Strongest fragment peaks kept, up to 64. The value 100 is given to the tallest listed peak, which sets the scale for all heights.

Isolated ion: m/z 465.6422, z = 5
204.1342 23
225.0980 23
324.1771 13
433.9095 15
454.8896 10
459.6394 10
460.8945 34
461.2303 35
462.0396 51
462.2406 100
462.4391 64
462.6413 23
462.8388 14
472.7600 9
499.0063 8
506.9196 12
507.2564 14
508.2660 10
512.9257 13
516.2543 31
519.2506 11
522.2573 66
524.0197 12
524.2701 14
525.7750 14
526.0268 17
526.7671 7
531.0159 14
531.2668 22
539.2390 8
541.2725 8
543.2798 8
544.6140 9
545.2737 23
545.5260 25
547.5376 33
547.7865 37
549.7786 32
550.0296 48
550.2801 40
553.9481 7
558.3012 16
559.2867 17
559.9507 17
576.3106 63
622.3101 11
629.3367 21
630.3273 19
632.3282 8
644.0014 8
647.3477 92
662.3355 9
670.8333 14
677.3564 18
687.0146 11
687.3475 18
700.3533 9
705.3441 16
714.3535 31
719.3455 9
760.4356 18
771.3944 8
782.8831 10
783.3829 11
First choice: HSAVQRQGSGRESPSLASREGK - 0.90
Formula: C93H158N36O34; Calculated mass: 2323.1741 Da; Protein: Ataxin-2-like protein (ATXN2L, Q8WWM7); Neutral mass: 2323.175 Da
Annotated peaks: 204.1342 [y2], 225.0980 [b2], 324.1771 [y6++], 460.8945 [b13+++], 461.2303 [b13+++ iso1], 462.0396 [prec-H2O^5], 462.2406 [prec-NH3^5], 462.4391 [prec-NH3^5 iso1], 462.6413 [prec-NH3^5 iso2], 462.8388 [prec-NH3^5 iso3], 472.7600 [y9++], 522.2573 [b15+++], 558.3012 [y5-H2O], 559.2867 [y5-NH3], 559.9507 [b16+++], 576.3106 [y5], 629.3367 [y6-H2O], 644.0014 [y18+++], 647.3477 [y6], 662.3355 [b6-NH3], 760.4356 [y7], 782.8831 [b15++], 783.3829 [b15++ iso1]

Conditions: Origin (species): Homo sapiens. The sample: strain: U2OS; treatment: untreated; time: 0 h; extract: His10-SUMO-2 conjugate purification (denaturing). Digestion: trypsin. Fragmented by HCD.